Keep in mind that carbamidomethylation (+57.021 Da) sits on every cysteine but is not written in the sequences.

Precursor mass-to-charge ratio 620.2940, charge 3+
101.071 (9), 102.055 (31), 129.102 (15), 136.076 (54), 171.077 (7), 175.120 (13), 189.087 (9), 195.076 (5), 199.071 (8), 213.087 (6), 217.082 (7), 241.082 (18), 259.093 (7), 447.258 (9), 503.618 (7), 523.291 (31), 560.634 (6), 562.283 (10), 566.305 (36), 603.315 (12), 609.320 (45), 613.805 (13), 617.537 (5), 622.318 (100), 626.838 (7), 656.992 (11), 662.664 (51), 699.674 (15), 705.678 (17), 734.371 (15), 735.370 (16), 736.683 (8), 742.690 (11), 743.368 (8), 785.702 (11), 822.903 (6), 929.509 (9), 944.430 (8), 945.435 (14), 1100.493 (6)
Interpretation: ESTTNKVSDYATDTAQK (0.90)
Molecular formula: C76H123N21O33
Precursor error: +0.5 ppm
Intensity explained: 27%
Cleavages seen: 4 of 16
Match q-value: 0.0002
Observed mass: 1857.860 Da
Order taken from the database: E1-S2, T3-Y10, A11-T12, T14-K17
Assignments:
ion	m/z
immonium Y	136.08
a1+	102.06
y7+	734.37
y1-H2O+	129.10
y5+	562.28
immonium Q	101.07
a2+	189.09
y4+	447.26
b7-NH3+	743.37
b9-H2O+	944.43
b2-H2O+	199.07
b2+	217.08

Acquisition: Sample conditions: material: tempeh; extract: SDS lysate, S-Trap tryptic peptides. Proteolysis: trypsin. Fragment spectra were generated by HCD and measured on Orbitrap Exploris 480.